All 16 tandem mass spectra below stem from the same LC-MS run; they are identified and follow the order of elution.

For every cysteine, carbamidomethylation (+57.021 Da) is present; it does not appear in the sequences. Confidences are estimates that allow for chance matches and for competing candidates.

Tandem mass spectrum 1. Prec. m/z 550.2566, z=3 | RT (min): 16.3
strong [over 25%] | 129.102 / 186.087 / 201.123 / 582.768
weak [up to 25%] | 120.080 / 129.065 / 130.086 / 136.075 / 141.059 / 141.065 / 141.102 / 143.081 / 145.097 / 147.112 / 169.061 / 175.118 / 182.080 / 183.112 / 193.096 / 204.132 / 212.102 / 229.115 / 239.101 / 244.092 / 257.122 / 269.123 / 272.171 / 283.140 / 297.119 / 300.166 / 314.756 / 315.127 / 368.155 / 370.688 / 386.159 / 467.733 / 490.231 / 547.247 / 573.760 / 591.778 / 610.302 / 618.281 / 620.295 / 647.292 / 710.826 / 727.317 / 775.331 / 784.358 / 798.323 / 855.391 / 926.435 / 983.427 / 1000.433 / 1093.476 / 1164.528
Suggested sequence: VEGGAAAGDRPDDKAGY - 0.90
Precursor mass error: -0.5 ppm
From protein: Casein kinase I (PTTT1_LOCUS18465, A0A8J9X3Z2)
Peak identities: 201.123 [a2]; 582.768 [y11^2+]; 186.087 [GGA internal]; 710.826 [y15^2+]; 229.115 [b2]; 136.075 [Y immonium]; 182.080 [y1]; 1093.476 [y10]; 1164.528 [y11]; 618.281 [y12^2+]; 239.101 [y2]; 257.122 [GGAA internal]; 547.247 [y10^2+]; 573.760 [y11-H2O^2+]; 315.127 [EGGA internal]; 244.092 [EGG internal]

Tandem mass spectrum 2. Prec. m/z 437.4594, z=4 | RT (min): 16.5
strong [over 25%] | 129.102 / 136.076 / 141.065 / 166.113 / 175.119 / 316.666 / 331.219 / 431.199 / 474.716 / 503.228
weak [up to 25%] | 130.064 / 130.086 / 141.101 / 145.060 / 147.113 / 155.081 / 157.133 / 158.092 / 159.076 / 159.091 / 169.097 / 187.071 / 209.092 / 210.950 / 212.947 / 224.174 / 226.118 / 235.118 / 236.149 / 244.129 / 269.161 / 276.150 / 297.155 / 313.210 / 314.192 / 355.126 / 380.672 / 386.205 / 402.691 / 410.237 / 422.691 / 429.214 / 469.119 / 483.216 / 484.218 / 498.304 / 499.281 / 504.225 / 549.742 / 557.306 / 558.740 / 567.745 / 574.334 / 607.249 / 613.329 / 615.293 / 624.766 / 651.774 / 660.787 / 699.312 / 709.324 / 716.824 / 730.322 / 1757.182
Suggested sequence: ADKIANEGSGGDWDRR - 0.99
Precursor mass error: +0.2 ppm
From protein: 26S proteasome regulatory subunit Rpn7 N-terminal domain-containing protein (PTTT1_LOCUS26350, A0A8J9X5J5)
Peak identities: 175.119 [y1]; 503.228 [y9^2+]; 431.199 [y7^2+]; 316.666 [y4^2+]; 331.219 [y2]; 166.113 [y2^2+]; 474.716 [y8^2+]; 402.691 [y6^2+]; 159.076 [a2]; 558.740 [y10-H2O^2+]; 159.091 [W immonium]; 651.774 [y12-NH3^2+]; 615.293 [y4-NH3]; 314.192 [y2-NH3]; 187.071 [b2]; 145.060 [GS internal]; 158.092 [y1-NH3]; 429.214 [y3-NH3]; 244.129 [DK internal]; 499.281 [b5]; 313.210 [y2-H2O]; 297.155 [b3-H2O]; 567.745 [y10^2+]; 716.824 [y13^2+]; 410.237 [b4-H2O]; 422.691 [y7-NH3^2+]; 730.322 [y5-NH3]; 613.329 [b6]; 549.742 [b12-NH3^2+]; 624.766 [y11^2+]

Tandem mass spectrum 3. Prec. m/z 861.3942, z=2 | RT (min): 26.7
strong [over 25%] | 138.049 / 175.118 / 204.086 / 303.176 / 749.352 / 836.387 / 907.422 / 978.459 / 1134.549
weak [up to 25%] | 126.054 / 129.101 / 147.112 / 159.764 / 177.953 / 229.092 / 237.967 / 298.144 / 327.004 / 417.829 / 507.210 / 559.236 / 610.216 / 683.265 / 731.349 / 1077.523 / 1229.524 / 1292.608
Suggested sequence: NNGGSGTGVAASPSFDQR - 0.99
Precursor mass error: -1.5 ppm
From protein: PDEase domain-containing protein (PHATRDRAFT_bd1656, B7S419)
Peak identities: 303.176 [y2]; 749.352 [y6]; 978.459 [y9]; 836.387 [y7]; 1134.549 [y11]; 907.422 [y8]; 175.118 [y1]; 229.092 [b2]; 1292.608 [y13]; 731.349 [y6-H2O]; 1077.523 [y10]

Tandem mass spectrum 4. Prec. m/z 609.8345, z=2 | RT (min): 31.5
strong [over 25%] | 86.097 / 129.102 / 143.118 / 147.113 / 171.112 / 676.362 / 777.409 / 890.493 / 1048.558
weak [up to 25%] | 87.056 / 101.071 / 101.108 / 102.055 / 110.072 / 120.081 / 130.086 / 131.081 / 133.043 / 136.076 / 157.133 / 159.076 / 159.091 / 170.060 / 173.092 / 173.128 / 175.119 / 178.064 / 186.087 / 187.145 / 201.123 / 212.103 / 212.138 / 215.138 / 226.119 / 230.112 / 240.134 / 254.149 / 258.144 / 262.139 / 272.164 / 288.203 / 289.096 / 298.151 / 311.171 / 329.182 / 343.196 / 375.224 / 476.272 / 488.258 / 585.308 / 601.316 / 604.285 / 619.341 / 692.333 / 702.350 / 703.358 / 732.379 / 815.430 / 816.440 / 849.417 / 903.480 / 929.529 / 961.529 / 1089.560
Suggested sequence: VASALTGTTELR - 0.90
Precursor mass error: -5.8 ppm
Peak identities: 86.097 [L/I immonium]; 777.409 [y7]; 143.118 [a2]; 676.362 [y6]; 171.112 [b2]; 890.493 [y8]; 1048.558 [y10]; 175.119 [y1]; 240.134 [b3-H2O]; 288.203 [y2]; 159.076 [AS internal]; 258.144 [b3]; 311.171 [b4-H2O]; 212.103 [ASA-H2O internal]; 215.138 [LT internal]; 102.055 [E immonium]; 961.529 [y9]; 131.081 [AS-CO internal]; 230.112 [ASA internal]; 187.145 [LT-CO internal]; 343.196 [ASAL internal]; 619.341 [y5]; 329.182 [b4]

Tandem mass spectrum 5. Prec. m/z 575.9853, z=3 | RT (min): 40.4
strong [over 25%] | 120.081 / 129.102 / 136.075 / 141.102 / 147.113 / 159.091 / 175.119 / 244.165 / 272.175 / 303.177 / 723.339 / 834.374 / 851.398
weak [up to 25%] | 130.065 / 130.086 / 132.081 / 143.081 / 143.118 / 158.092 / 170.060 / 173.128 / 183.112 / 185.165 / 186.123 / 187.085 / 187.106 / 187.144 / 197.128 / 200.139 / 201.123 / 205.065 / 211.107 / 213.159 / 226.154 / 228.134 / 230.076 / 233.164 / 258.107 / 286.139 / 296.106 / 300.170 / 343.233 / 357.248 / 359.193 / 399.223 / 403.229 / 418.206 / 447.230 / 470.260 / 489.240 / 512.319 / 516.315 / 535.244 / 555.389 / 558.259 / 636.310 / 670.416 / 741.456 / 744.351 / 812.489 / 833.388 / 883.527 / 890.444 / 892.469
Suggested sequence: LNDDGKTVAAADVLVPK - 0.99
Precursor mass error: +1.9 ppm
From protein: Aminoacyl-tRNA synthetase class II (D/K/N) domain-containing protein (PTTT1_LOCUS1635, A0A8J9SUG6)
Peak identities: 244.165 [y2]; 129.102 [y1-H2O]; 147.113 [y1]; 226.154 [y2-H2O]; 228.134 [b2]; 130.086 [y1-NH3]; 211.107 [b2-NH3]; 343.233 [y3]; 670.416 [y6]; 286.139 [ADV internal]; 399.223 [ADVL internal]; 741.456 [y7]; 200.139 [a2]; 812.489 [y8]; 258.107 [AAD internal]; 555.389 [y5]; 883.527 [y9]; 744.351 [b7]
Likely also present: LWQSFADQR (2+), giving 175.119 [y1]; 300.170 [b2]; 303.177 [y2]; 418.206 [y3]; 489.240 [y4]; 636.310 [y5]; 723.339 [y6]; 851.398 [y7]

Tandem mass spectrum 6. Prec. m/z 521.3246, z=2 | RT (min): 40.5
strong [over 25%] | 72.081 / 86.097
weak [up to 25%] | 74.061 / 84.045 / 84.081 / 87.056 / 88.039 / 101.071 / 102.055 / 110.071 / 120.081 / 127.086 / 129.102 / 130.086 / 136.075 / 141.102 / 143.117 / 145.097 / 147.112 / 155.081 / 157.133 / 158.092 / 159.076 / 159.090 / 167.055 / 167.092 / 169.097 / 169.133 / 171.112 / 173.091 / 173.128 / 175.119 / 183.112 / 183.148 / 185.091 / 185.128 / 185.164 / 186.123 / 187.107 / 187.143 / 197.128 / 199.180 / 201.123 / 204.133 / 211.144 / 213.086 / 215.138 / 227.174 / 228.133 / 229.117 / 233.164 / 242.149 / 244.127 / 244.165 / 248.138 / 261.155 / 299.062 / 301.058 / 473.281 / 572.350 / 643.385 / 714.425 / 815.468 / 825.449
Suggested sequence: LLTAAVANIR - 0.99
Precursor mass error: +0.4 ppm
From protein: Protein DETOXIFICATION (PHATRDRAFT_55128, B7GCL3)
Peak identities: 86.097 [L/I immonium]; 72.081 [V immonium]; 199.180 [a2]; 815.468 [y8]; 175.119 [y1]; 643.385 [y6]; 143.117 [AV-CO internal]; 227.174 [b2]; 473.281 [y4]; 572.350 [y5]; 714.425 [y7]; 145.097 [TA-CO internal]; 173.091 [TA internal]; 74.061 [T immonium]; 244.127 [TAA internal]; 197.128 [LT-H2O internal]; 228.133 [NI internal]; 87.056 [N immonium]; 158.092 [y1-NH3]; 215.138 [LT internal]; 171.112 [AV internal]; 155.081 [TA-H2O internal]; 242.149 [AAV internal]; 187.143 [LT-CO internal]

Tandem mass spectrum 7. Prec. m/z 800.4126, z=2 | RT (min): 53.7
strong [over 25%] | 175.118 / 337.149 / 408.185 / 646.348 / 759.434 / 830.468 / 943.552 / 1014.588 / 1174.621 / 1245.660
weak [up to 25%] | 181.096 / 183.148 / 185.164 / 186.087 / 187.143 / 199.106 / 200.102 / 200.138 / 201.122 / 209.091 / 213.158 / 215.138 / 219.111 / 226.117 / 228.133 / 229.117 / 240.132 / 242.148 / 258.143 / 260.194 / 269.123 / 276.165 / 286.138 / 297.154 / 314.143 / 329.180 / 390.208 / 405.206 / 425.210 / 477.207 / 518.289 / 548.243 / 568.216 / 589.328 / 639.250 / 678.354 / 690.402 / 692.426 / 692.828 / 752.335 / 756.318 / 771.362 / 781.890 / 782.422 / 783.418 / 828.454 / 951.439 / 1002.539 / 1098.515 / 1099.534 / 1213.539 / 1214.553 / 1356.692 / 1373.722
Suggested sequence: EPQACALAIGALETR - 0.99
Precursor mass error: +1.3 ppm
From protein: Dihydrolipoamide acetyltransferase component of pyruvate dehydrogenase complex (DHLTA_1, B7FP61)
Peak identities: 337.149 [b3-H2O]; 830.468 [y8]; 646.348 [y6]; 943.552 [y9]; 408.185 [b4-H2O]; 1014.588 [y10]; 1174.621 [y11]; 759.434 [y7]; 1245.660 [y12]; 175.118 [y1]; 276.165 [y2]; 639.250 [b6-H2O]; 568.216 [b5-H2O]; 752.335 [b7-H2O]; 226.117 [PQ internal]; 200.102 [QA internal]; 199.106 [a2]; 209.091 [b2-H2O]; 1373.722 [y13]; 589.328 [y5]; 297.154 [PQA internal]; 518.289 [y4]; 242.148 [AIG internal]; 405.206 [y3]; 1356.692 [y13-NH3]; 678.354 [y13-H2O^2+]

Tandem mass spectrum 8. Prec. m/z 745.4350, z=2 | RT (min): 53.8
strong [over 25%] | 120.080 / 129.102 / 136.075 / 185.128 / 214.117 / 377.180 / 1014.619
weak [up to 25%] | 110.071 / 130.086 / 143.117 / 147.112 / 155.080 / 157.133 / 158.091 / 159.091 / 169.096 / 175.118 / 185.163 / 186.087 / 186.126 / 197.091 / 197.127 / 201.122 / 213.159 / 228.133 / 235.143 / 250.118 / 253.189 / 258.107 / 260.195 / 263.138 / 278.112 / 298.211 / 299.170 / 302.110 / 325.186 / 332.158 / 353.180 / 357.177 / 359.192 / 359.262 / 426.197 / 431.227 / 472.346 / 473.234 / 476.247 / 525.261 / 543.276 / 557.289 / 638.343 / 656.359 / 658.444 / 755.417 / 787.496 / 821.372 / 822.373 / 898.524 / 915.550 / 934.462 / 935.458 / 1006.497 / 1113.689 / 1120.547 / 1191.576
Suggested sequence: VNYVVQESVIVIK - 0.99
Precursor mass error: +0.2 ppm
From protein: Beta-adaptin appendage C-terminal subdomain domain-containing protein (PtAP1/2beta, B7S4C6)
Peak identities: 214.117 [b2]; 377.180 [b3]; 136.075 [Y immonium]; 1014.619 [y9]; 129.102 [y1-H2O]; 147.112 [y1]; 915.550 [y8]; 235.143 [YV-CO internal]; 260.195 [y2]; 472.346 [y4]; 1113.689 [y10]; 197.091 [b2-NH3]; 359.262 [y3]; 228.133 [VQ internal]; 787.496 [y7]; 476.247 [b4]; 130.086 [y1-NH3]; 263.138 [YV internal]; 278.112 [NY internal]; 250.118 [NY-CO internal]; 898.524 [y8-NH3]; 658.444 [y6]; 185.163 [VI-CO internal]; 357.177 [VQE internal]; 213.159 [VI internal]; 186.126 [a2]; 258.107 [QE internal]

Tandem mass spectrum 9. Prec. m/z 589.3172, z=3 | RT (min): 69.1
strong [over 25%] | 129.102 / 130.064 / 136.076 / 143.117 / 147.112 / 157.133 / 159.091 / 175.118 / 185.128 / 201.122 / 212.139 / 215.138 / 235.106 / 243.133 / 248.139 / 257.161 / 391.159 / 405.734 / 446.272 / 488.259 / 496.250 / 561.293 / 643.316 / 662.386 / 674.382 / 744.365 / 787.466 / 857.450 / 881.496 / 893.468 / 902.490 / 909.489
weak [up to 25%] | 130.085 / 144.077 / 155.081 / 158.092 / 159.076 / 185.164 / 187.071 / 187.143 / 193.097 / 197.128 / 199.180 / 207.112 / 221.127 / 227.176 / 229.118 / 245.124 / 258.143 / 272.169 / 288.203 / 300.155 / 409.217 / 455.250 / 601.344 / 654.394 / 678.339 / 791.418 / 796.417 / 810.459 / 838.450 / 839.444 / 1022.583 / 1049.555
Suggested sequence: IDRLGPWALTFSFSR - 0.99
Precursor mass error: -0.8 ppm
From protein: Fructose-bisphosphate aldolase (PTTT1_LOCUS32961, A0A8J9TRB0)
Peak identities: 175.118 [y1]; 744.365 [y6]; 643.316 [y5]; 909.489 [b8]; 496.250 [y4]; 881.496 [a8]; 201.122 [a2]; 857.450 [y7]; 159.091 [W immonium]; 245.124 [y2-NH3]; 839.444 [y7-H2O]; 810.459 [a7]; 158.092 [y1-NH3]; 838.450 [b7]; 229.118 [b2]; 796.417 [b14^2+]; 1022.583 [b9]; 409.217 [y3]; 455.250 [b8^2+]

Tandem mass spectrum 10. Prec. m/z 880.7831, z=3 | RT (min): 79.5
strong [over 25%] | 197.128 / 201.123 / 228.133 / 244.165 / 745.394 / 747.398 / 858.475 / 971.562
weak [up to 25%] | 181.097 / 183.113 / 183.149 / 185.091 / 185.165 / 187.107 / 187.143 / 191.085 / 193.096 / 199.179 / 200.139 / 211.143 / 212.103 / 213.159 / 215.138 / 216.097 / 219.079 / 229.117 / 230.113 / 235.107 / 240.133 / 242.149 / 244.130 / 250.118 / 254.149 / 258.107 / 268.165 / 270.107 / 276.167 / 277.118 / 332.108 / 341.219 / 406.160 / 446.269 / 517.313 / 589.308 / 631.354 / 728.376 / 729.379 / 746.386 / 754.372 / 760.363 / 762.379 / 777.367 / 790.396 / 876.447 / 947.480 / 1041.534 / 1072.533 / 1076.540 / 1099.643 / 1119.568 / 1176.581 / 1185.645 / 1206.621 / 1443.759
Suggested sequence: SMFEEAVEKFGTVDVLINNAGITR - 0.90
Precursor mass error: +0.4 ppm
From protein: 3-oxoacyl-[acyl-carrier-protein] reductase (FABG, B7G1R8)
Peak identities: 858.475 [y8]; 745.394 [y7]; 971.562 [y9]; 631.354 [y6]; 242.149 [AGI internal]; 1185.645 [y11]; 341.219 [LIN internal]; 276.167 [y2]; 517.313 [y5]; 219.079 [b2]; 191.085 [a2]; 406.160 [FEE internal]; 728.376 [y7-NH3]; 446.269 [y4]

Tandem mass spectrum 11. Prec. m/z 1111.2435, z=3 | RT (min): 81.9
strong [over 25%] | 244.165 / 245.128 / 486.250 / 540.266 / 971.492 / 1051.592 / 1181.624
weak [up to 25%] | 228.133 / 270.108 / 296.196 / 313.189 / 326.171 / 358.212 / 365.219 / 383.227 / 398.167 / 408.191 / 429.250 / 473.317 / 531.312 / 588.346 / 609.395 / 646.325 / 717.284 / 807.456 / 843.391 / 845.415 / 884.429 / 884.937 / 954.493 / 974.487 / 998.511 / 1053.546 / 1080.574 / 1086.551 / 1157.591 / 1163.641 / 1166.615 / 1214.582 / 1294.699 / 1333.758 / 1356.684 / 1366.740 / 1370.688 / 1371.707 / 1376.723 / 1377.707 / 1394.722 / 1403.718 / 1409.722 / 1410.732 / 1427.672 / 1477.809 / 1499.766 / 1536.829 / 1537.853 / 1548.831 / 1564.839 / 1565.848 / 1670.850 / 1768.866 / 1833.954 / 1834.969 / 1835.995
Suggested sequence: AVPFLPRPINLDGSSPGDQGFDPFYLSSIPK - 0.90
Precursor mass error: +4.9 ppm
From protein: Protein fucoxanthin chl a/c protein (Lhcr11, B7GAS4)
Peak identities: 244.165 [y2]; 1051.592 [y9]; 1834.969 [b18 isotope]; 1565.848 [b15 isotope]; 1370.688 [y12]; 884.937 [y16^2+ isotope]; 531.312 [y5]; 1564.839 [b15]; 807.456 [y7]; 358.212 [PFL internal]; 1166.615 [y10]; 398.167 [PGDQ internal]; 1833.954 [b18]; 884.429 [y16^2+]; 408.191 [PFY internal]; 1333.758 [b12]; 270.108 [PGD internal]; 1477.809 [b14]

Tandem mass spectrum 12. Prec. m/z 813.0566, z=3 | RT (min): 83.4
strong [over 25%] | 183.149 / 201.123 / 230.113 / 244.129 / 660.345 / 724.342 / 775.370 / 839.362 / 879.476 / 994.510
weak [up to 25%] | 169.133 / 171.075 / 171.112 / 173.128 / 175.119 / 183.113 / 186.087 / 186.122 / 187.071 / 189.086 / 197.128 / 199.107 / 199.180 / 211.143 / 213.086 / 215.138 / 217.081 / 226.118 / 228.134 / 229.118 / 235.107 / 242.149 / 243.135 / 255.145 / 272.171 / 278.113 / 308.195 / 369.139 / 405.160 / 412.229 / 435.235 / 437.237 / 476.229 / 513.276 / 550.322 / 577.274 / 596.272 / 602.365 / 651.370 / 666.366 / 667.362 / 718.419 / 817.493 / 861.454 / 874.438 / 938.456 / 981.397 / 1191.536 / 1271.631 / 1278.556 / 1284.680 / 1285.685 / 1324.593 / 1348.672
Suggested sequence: DLPPIELTLDDYNVDFTGM(ox)PR - 0.90
Precursor mass error: -1.6 ppm
From protein: Uncharacterized protein (PTTT1_LOCUS16745, A0A8J9SJL1)
Peak identities: 201.123 [a2]; 775.370 [y7-CH4SO]; 839.362 [y7]; 660.345 [y6-CH4SO]; 724.342 [y6]; 879.476 [b8]; 229.118 [b2]; 272.171 [y2]; 175.119 [y1]; 577.274 [y5]; 437.237 [PPIE internal]; 513.276 [y5-CH4SO]; 550.322 [PPIEL internal]; 476.229 [y4]; 874.438 [y8-CH4SO]; 651.370 [PPIELT internal]; 308.195 [LPP internal]; 412.229 [y4-CH4SO]; 255.145 [y2-NH3]

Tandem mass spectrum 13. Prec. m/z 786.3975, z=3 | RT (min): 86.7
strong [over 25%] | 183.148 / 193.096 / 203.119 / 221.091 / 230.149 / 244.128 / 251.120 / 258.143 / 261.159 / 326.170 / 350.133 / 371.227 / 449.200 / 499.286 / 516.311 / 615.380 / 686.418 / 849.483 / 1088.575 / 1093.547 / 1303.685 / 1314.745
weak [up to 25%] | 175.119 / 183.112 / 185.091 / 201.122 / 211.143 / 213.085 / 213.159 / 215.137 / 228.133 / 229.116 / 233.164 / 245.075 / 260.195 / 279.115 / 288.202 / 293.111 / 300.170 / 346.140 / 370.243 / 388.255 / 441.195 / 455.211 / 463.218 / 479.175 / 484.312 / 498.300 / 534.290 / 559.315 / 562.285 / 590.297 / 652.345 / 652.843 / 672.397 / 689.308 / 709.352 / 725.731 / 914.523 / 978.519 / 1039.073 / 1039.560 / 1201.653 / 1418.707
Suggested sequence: GYEVLFMVDPIDEYAVQQLK - 0.99
Precursor mass error: +1.9 ppm
From protein: Heat shock protein 90 (Q5DK78)
Peak identities: 193.096 [a2]; 350.133 [b3]; 1093.547 [y9]; 221.091 [b2]; 686.418 [y6]; 371.227 [y3-NH3]; 615.380 [y5]; 183.148 [PI-CO internal]; 326.170 [DPI internal]; 516.311 [y4]; 849.483 [y7]; 1303.685 [y11]; 449.200 [b4]; 499.286 [y4-NH3]; 261.159 [LF internal]; 251.120 [FM-CO internal]; 279.115 [FM internal]; 1418.707 [y12]; 388.255 [y3]; 211.143 [PI internal]; 229.116 [EV internal]; 978.519 [y8]; 201.122 [EV-CO internal]; 441.195 [DPID internal]; 245.075 [DE internal]; 346.140 [MVD internal]; 479.175 [DEYA internal]; 562.285 [b5]; 455.211 [PIDE internal]; 689.308 [PIDEYA internal]; 228.133 [VQ internal]; 652.843 [y11^2+ isotope]; 260.195 [y2]; 213.159 [VL internal]; 498.300 [y4-H2O]; 233.164 [LF-CO internal]; 652.345 [y11^2+]; 213.085 [DP internal]; 709.352 [b6]; 370.243 [y3-H2O]; 463.218 [EYAV internal]; 185.091 [DP-CO internal]; 293.111 [YE internal]; 534.290 [a5]

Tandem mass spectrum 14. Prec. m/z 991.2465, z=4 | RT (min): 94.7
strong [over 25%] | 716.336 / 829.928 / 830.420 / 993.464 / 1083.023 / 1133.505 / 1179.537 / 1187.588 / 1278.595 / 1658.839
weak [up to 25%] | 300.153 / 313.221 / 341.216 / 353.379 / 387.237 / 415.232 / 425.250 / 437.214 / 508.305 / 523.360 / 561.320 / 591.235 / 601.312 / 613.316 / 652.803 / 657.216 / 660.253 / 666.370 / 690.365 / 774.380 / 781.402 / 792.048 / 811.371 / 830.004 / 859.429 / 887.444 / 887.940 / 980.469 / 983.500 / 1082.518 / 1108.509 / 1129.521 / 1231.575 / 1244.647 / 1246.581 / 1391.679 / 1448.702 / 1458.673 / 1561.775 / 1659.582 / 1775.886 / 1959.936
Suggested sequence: AAVVTGNFEEDIGATLPLGFWDPLGLVADGNQEKFDR - 0.90
Precursor mass error: +0.9 ppm
From protein: Uncharacterized protein (PTTT1_LOCUS19954, A0A8J9SUV6)
Peak identities: 1187.588 [y21^2+]; 1658.839 [y15]; 716.336 [y13-NH3^2+]; 993.464 [y8]; 1179.537 [y10]; 829.928 [y15^2+]; 1133.505 [b11]; 1278.595 [y11]; 1108.509 [y9]; 341.216 [b4]; 1448.702 [y13]; 415.232 [PLGF internal]; 980.469 [y17^2+]; 1246.581 [b12]; 887.940 [y16^2+ isotope]; 1082.518 [y19^2+]; 792.048 [y21^3+]; 1391.679 [y12]; 1458.673 [b15-NH3]; 437.214 [y3]; 887.444 [y16^2+]; 1561.775 [y14]; 601.312 [PLGFW internal]; 313.221 [a4]; 781.402 [y14^2+]; 1959.936 [y17]; 613.316 [b7]

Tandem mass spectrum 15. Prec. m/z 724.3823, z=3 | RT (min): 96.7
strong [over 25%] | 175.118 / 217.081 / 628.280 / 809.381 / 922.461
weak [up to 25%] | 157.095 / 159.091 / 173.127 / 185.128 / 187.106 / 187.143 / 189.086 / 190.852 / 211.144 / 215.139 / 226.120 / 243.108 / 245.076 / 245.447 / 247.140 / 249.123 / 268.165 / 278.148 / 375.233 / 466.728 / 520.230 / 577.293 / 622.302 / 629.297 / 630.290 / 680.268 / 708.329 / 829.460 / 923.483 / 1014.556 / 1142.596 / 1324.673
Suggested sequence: TDVGTFLLTSTILTMSDTVR - 0.90
Precursor mass error: +2.7 ppm
From protein: Cation efflux protein cytoplasmic domain-containing protein (PTTT1_LOCUS55249, A0A8J9U0V6)
Peak identities: 809.381 [y7]; 217.081 [b2]; 175.118 [y1]; 922.461 [y8]; 708.329 [y6]; 577.293 [y5]; 215.139 [LT internal]; 157.095 [VG internal]; 375.233 [y3]; 187.143 [LT-CO internal]; 1324.673 [y12]; 189.086 [a2]; 249.123 [TF internal]

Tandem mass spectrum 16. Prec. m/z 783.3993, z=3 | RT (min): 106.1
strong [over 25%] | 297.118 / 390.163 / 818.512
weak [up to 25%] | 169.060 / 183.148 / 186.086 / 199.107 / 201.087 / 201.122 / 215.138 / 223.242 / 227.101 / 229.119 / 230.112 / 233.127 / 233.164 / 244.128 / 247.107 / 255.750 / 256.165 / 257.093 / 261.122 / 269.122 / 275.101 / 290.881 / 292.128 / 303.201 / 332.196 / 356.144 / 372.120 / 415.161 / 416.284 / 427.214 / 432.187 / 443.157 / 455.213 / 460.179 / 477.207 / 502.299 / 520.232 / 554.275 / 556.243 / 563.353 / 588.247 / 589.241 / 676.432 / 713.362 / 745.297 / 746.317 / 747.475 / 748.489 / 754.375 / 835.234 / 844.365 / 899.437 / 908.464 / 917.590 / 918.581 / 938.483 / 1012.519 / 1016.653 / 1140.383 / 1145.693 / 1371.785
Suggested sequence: (pyro)-QGQYQPYEPEEVVAALFIGVK - 0.99
Precursor mass error: +1.0 ppm
Peak identities: 297.118 [b3]; 818.512 [y8]; 390.163 [PYE internal]; 233.127 [PY-CO internal]; 292.128 [QY internal]; 460.179 [b4]; 432.187 [a4]; 917.590 [y9]; 356.144 [EPE internal]; 443.157 [b4-NH3]; 261.122 [PY internal]; 303.201 [y3]; 563.353 [y5]; 1371.785 [y13]; 227.101 [EP internal]; 455.213 [PEEV internal]; 747.475 [y7]; 416.284 [y4]; 676.432 [y6]; 745.297 [PYEPEE internal]; 588.247 [b5]; 186.086 [GQ internal]; 269.122 [a3]; 477.207 [GQYQ internal]; 199.107 [EP-CO internal]; 1145.693 [y11]; 169.060 [b2]; 1016.653 [y10]; 229.119 [EV internal]; 201.122 [EV-CO internal]; 332.196 [ALF internal]; 256.165 [AAL internal]

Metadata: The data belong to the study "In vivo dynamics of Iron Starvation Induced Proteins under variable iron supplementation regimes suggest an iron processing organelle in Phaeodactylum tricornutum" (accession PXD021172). Sampled organism(s): Phaeodactylum tricornutum. Conditions of this sample: material: cells. The protease used was trypsin. Spectrometer: Q Exactive Plus.